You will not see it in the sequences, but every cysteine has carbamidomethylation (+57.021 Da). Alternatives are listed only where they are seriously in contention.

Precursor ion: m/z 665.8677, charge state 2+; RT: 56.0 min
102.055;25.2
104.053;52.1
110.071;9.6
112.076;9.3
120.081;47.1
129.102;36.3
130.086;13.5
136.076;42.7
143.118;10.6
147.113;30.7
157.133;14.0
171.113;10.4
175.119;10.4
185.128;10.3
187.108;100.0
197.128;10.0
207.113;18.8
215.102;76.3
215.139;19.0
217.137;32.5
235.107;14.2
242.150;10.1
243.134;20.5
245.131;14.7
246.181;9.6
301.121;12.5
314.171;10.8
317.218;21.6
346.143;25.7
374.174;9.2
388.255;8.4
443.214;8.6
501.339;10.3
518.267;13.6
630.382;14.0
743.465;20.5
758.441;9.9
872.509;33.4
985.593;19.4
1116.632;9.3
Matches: {"DVMLEIEAIAVK": "99%"}
Molecular formula: C59H103N13O19S
Precursor mass error: -0.4 ppm
From protein: Putative endoribonuclease L-PSP (RIL182_00607, C7G5B3)
Position in protein: 113-124
Organism: Roseburia intestinalis
Precursor neutral mass: 1329.721 Da
Order taken from the database: D1-V2, A8-I9
Identified fragments: immonium E = 102.06; immonium M = 104.05; y1-H2O = 129.10; y1-NH3 = 130.09; int. AV-CO = 143.12; y1 = 147.11; int. AI-CO = 157.13; int. AV = 171.11; int. AI = 185.13; a2 = 187.11; b2 = 215.10; int. LE-CO = 215.14; int. ML-CO = 217.14; int. LE = 243.13; int. ML = 245.13; y2 = 246.18; int. IEA = 314.17; y3 = 317.22; b3 = 346.14; int. MLE = 374.17; int. EIEA = 443.21; y5 = 501.34; y6 = 630.38; y7 = 743.47; y8 = 872.51; y9 = 985.59; y10 = 1116.63

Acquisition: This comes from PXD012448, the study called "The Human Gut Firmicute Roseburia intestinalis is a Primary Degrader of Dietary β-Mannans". The sample was obtained from Roseburia intestinalis L1-82. Sample details: strain: L1-82; genome: PRJNA30005; medium: YCFA with 0.5% glucose; time: mid-exponential phase. Enzyme used for proteolysis: trypsin. How were the spectra acquired? On Q Exactive, using HCD.